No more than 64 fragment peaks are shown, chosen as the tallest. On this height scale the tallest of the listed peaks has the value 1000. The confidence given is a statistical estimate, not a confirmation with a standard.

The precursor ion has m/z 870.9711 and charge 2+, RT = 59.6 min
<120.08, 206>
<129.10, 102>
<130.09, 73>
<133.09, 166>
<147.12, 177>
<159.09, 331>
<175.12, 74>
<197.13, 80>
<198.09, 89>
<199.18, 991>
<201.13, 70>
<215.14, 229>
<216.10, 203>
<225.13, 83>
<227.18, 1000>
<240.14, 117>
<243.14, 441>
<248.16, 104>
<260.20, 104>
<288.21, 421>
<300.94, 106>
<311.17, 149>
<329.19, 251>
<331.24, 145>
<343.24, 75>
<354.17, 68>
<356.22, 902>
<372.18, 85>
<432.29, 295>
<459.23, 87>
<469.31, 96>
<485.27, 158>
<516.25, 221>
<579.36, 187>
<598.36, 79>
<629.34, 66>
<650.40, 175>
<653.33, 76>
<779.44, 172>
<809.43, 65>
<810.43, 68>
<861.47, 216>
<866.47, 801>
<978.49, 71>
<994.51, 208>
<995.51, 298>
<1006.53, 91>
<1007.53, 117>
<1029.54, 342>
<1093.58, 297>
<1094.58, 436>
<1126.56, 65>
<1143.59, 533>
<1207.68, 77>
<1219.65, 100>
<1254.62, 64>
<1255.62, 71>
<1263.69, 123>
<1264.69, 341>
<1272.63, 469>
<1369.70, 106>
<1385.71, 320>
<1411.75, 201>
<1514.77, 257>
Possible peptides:
1. ILELENYSEAFTALK, high
Mods: none
Monoisotopic mass: 1739.8982 Da
Explained intensity: 61%
Cleavages seen: 13 of 14
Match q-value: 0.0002
Peak annotations:
<120.08, 206> [Imm-F]
<129.10, 102> [y1-H2O]
<130.09, 73> [y1-NH3]
<133.09, 166> [none]
<147.12, 177> [y1]
<159.09, 331> [none]
<175.12, 74> [none]
<197.13, 80> [none]
<198.09, 89> [none]
<199.18, 991> [a2]
<201.13, 70> [none]
<215.14, 229> [internal LE-CO]
<216.10, 203> [none]
<225.13, 83> [internal LE-H2O]
<227.18, 1000> [b2]
<240.14, 117> [none]
<243.14, 441> [internal LE]
<248.16, 104> [none]
<260.20, 104> [y2]
<288.21, 421> [none]
<300.94, 106> [none]
<311.17, 149> [none]
<329.19, 251> [none]
<331.24, 145> [y3]
<343.24, 75> [none]
<354.17, 68> [internal ELE-H2O]
<356.22, 902> [b3]
<372.18, 85> [internal ELE]
<432.29, 295> [y4]
<459.23, 87> [none]
<469.31, 96> [b4]
<485.27, 158> [internal LELE]
<516.25, 221> [none]
<579.36, 187> [y5]
<598.36, 79> [b5]
<629.34, 66> [none]
<650.40, 175> [y6]
<653.33, 76> [none]
<779.44, 172> [y7]
<809.43, 65> [none]
<810.43, 68> [none]
<861.47, 216> [none]
<866.47, 801> [y8]
<978.49, 71> [none]
<994.51, 208> [none]
<995.51, 298> [none]
<1006.53, 91> [none]
<1007.53, 117> [none]
<1029.54, 342> [y9]
<1093.58, 297> [none]
<1094.58, 436> [none]
<1126.56, 65> [y10-NH3]
<1143.59, 533> [y10]
<1207.68, 77> [none]
<1219.65, 100> [none]
<1254.62, 64> [y11-H2O]
<1255.62, 71> [y11-H2O isotope]
<1263.69, 123> [none]
<1264.69, 341> [none]
<1272.63, 469> [y11]
<1369.70, 106> [none]
<1385.71, 320> [y12]
<1411.75, 201> [none]
<1514.77, 257> [y13]
Probably co-isolated: QSLFGIVQGGVYSDLR/2 at m/z 869.97, with y1 175.12, b2 216.10, y2 288.21, b3 329.19, y5 653.33, y7 809.43, y9 994.51, y10 1093.58, y12 1263.69

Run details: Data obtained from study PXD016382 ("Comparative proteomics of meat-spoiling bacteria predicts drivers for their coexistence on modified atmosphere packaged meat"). Sample conditions: material: bacterial cells; medium: meat simulation medium; time: exponential growth phase. Digestion protease: trypsin. The fragmentation method was HCD, and the measurements were made on Q Exactive HF-X.